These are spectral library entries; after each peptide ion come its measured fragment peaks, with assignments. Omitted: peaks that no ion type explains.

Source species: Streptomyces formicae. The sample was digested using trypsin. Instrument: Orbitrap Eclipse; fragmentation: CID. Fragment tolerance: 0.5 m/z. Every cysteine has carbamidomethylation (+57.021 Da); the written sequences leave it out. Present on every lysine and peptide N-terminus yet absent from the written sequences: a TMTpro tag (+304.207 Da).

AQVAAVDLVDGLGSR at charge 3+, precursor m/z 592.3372
262.1 -> 128 = y2
319.2 -> 309 = y3
337.7 -> 142 = b4++
373.2 -> 290 = b5++
422.8 -> 339 = b6++
471.3 -> 255 = y5-H2O or b7-H2O++
480.3 -> 304 = b7++
489.2 -> 314 = y5
536.8 -> 999 = b8++
604.3 -> 354 = y6
605.3 -> 78 = y6 isotope
672.3 -> 327 = b11++
703.3 -> 283 = y7
728.8 -> 385 = b12++
745.5 -> 304 = b5
757.4 -> 325 = b13++
800.9 -> 95 = b14++
931.5 -> 142 = y9
959.5 -> 95 = b7
Reliability: firm

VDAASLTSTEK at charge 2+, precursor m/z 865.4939
404.3 -> 286 = b1
451.3 -> 363 = y1
519.3 -> 731 = b2
580.4 -> 210 = y2
590.3 -> 262 = b3
661.4 -> 430 = b4
681.4 -> 174 = y3
748.4 -> 342 = b5
768.4 -> 443 = y4
843.5 -> 584 = b6-H2O
856.4 -> 439 = precursor-H2O++
962.5 -> 242 = b7
982.5 -> 253 = y6
1069.6 -> 511 = y7
1132.5 -> 119 = b9-H2O
1140.6 -> 300 = y8
1211.7 -> 999 = y9
1261.6 -> 153 = b10-H2O
1279.6 -> 444 = b10
1326.6 -> 628 = y10
1327.6 -> 142 = y10 isotope
Reliability: firm